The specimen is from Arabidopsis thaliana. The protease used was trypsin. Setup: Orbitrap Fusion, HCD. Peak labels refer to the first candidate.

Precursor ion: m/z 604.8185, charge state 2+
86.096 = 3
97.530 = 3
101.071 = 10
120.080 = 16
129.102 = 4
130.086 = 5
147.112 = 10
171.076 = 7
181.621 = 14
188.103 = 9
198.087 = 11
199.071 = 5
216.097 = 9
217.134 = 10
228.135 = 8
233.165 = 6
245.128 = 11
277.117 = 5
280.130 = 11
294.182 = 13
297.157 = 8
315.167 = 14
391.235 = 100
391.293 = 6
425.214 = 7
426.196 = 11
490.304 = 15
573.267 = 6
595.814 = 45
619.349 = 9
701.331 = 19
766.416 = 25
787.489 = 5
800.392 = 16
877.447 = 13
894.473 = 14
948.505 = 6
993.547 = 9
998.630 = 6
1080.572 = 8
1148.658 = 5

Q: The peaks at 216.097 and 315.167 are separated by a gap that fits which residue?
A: The distance between the peaks is 99.070, which fits the residue mass of valine (V), 99.068.

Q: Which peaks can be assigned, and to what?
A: [(391.235, "y3+"), (595.814, "prec-H2O++"), (766.416, "y6+"), (701.331, "b6-H2O+"), (120.080, "imm F"), (800.392, "b7-H2O+"), (490.304, "y4+"), (894.473, "y7+"), (315.167, "b3+"), (877.447, "y7-NH3+"), (294.182, "y2+"), (245.128, "internal PF"), (426.196, "b4-NH3+"), (198.087, "b2-H2O+"), (101.071, "a1+"), (147.112, "y1+"), (217.134, "internal PF-CO"), (619.349, "y5+"), (216.097, "b2+"), (188.103, "a2+"), (993.547, "y8+"), (228.135, "internal VQ"), (297.157, "b3-H2O+"), (1080.572, "y9+"), (425.214, "b4-H2O+"), (573.267, "b5-NH3+"), (277.117, "internal FE"), (130.086, "y1-NH3+"), (199.071, "b2-NH3+"), (129.102, "y1-H2O+")]

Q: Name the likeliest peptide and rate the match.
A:
1. QSVQFEVPFK 0.99

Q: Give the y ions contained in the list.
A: y1, y2, y3, y4, y5, y6, y7, y8 and y9.

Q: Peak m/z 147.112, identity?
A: m/z 147.112 is labelled y1+, which refers to the last residue (K), charge 1+.